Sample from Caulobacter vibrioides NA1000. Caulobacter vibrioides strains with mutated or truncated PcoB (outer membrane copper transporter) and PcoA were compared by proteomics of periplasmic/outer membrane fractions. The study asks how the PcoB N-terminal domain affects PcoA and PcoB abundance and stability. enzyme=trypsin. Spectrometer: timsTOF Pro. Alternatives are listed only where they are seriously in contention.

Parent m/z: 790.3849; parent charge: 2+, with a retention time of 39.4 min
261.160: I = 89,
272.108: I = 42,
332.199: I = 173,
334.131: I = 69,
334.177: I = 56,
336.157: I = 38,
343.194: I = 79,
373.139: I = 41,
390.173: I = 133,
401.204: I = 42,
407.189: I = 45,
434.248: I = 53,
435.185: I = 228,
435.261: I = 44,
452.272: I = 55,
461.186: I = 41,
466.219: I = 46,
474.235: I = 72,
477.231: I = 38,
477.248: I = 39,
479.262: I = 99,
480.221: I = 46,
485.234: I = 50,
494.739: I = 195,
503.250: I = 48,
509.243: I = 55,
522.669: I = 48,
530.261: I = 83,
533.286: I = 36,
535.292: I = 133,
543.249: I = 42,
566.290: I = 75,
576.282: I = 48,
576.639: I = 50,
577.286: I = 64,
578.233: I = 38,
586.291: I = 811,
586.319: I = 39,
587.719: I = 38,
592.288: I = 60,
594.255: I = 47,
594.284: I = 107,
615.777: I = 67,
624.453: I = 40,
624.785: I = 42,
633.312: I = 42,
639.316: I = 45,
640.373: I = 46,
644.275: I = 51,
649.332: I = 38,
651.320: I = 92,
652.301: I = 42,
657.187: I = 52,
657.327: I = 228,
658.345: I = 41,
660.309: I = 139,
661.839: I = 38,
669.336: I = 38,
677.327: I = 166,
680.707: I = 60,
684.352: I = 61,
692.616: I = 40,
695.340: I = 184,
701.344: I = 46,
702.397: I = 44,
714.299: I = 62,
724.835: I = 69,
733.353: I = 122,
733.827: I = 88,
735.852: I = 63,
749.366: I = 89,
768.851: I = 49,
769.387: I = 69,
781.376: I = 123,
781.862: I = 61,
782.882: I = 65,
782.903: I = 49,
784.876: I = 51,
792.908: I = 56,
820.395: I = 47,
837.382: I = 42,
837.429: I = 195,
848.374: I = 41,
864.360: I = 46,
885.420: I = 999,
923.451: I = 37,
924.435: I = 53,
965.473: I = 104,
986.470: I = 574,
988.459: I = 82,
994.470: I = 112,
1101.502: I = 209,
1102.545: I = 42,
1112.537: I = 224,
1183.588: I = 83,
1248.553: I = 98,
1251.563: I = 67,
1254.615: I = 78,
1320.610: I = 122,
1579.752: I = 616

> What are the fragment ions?
b2 at 261.160 | b3 at 332.199 | int. AFDT at 435.185 | b4 at 479.262 | y9-NH3²⁺ at 485.234 | b5-H2O at 576.282 | y5 at 586.291 | b5 at 594.284 | y11-H2O²⁺ at 615.777 | y11²⁺ at 624.785 | y6-H2O at 639.316 | y6 at 657.327 | y12²⁺ at 660.309 | b6-H2O at 677.327 | b6 at 695.340 | y13-H2O²⁺ at 724.835 | y13²⁺ at 733.827 | precursor-H2O²⁺ at 781.376 | precursor-NH3²⁺ at 781.862 | y8 at 885.420 | b8 at 923.451 | y9 at 986.470 | b9 at 994.470 | y10 at 1101.502 | y11 at 1248.553 | precursor at 1579.752

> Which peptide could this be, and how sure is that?
IFAFDTPMAPGEQR - 0.99